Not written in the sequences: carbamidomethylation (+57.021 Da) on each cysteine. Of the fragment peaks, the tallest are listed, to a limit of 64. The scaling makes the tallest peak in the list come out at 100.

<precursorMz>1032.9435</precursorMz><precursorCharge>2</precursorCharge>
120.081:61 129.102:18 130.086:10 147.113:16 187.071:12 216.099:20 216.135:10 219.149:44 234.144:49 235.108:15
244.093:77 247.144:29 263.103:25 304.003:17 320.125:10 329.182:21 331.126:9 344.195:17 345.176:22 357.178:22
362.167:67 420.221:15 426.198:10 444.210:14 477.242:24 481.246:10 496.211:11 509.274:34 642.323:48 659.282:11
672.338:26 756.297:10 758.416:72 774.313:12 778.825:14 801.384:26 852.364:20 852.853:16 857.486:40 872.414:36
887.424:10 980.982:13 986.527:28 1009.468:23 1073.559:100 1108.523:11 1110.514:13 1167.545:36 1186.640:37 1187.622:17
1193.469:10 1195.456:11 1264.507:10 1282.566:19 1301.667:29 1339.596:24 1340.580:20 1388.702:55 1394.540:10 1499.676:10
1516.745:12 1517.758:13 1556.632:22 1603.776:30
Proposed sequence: VFDFGCGN[+0.9840]GTHAEYFQSK [near certain]
Modified residues: deamidation on N8 | Elemental formula: C92H125N23O30S | Theoretical neutral mass: 2063.8683 Da | Matched intensity: 46% | Observed mass: 2063.872 Da | Residues the ladder does not order: V1-F2, G5-C6, F15-Q16
Assignments: 120.081 = F immonium, 129.102 = y(1)-H2O, 130.086 = y(1)-NH3, 147.113 = y(1), 216.099 = internal QS, 216.135 = y(2)-H2O, 219.149 = a(2), 234.144 = y(2), 235.108 = internal FD-CO, 247.144 = b(2), 263.103 = internal FD, 320.125 = internal DFG, 331.126 = internal GN[+0.9840]GT, 344.195 = y(3)-H2O, 345.176 = y(3)-NH3, 362.167 = b(3), 509.274 = y(4), 672.338 = y(5), 778.825 = y(14)++, 801.384 = y(6), 852.364 = y(15)++, 872.414 = y(7), 1009.468 = y(8), 1110.514 = y(9), 1167.545 = y(10), 1193.469 = b(11), 1264.507 = b(12), 1282.566 = y(11), 1339.596 = y(12), 1556.632 = b(14)

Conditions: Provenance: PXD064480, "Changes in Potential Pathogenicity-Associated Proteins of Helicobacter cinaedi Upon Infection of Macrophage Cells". Species: Helicobacter cinaedi CCUG 18818 = ATCC BAA-847. Recorded for this sample: strain: ATCC BAA-847. Proteolytic enzyme: trypsin. Spectrometer: Q Exactive HF.